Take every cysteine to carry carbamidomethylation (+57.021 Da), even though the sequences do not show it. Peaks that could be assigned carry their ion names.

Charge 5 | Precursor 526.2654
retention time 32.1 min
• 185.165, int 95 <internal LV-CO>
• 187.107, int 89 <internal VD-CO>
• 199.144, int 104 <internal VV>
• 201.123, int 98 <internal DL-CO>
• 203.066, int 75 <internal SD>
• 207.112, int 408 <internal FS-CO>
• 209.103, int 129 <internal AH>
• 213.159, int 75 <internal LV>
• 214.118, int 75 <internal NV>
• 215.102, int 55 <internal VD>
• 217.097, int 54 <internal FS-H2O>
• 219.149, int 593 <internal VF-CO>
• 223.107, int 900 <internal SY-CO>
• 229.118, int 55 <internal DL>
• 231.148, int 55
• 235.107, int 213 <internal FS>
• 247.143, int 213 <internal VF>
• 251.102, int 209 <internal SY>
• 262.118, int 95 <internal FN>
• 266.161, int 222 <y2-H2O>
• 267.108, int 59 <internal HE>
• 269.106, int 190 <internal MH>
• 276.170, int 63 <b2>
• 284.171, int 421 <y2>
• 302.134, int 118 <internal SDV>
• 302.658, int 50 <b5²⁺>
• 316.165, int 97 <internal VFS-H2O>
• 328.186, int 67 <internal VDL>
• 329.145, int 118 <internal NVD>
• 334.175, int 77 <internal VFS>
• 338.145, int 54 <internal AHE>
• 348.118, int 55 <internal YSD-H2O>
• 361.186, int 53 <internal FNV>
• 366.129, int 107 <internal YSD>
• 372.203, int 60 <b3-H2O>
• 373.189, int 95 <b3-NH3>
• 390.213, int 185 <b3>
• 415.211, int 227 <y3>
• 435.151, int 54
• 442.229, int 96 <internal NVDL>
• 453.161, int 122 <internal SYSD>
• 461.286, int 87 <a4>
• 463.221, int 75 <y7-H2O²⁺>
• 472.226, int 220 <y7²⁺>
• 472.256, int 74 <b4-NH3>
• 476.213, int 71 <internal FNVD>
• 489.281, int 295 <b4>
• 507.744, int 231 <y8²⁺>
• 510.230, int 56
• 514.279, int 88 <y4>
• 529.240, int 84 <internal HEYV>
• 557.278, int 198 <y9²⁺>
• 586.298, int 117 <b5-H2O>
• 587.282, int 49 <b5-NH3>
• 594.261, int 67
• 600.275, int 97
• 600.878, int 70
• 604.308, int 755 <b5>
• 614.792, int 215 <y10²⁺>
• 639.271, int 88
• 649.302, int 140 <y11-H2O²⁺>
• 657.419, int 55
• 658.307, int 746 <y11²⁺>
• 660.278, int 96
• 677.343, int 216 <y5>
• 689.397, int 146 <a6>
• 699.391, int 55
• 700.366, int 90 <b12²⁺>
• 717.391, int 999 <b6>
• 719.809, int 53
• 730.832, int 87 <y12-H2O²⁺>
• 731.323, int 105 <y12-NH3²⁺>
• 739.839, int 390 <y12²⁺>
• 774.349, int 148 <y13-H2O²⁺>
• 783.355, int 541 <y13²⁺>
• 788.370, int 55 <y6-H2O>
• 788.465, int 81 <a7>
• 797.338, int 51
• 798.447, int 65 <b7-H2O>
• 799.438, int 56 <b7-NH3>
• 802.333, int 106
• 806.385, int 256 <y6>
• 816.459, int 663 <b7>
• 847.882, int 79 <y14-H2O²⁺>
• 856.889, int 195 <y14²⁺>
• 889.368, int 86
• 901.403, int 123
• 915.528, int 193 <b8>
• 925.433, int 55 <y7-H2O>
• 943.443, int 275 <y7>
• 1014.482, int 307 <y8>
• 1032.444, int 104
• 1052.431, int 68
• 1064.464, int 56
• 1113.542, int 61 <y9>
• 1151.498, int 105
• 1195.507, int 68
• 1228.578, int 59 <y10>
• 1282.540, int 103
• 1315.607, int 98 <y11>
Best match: KFNVDLVVFSYSDVAHEYVMHK (0.99)
Calculated monoisotopic mass: 2626.2890 Da; Intensity explained: 90%; Backbone bonds with an ion: 19 of 21; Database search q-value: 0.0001; Organism: Coprothermobacter proteolyticus; Order not fixed by the main ion series: K1-F2, H21-K22

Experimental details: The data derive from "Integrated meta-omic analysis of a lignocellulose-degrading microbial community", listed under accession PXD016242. Experimental condition: organism: SEM1b microbial consortium (Ruminiclostridium thermocellum, Coprothermobacter proteolyticus, Methanothermobacter thermautotrophicus and others); material: cells from culture; medium: spruce cellulose medium; time: 18 h. Protein cleavage by trypsin. Fragment spectra were generated by HCD and measured on Q Exactive.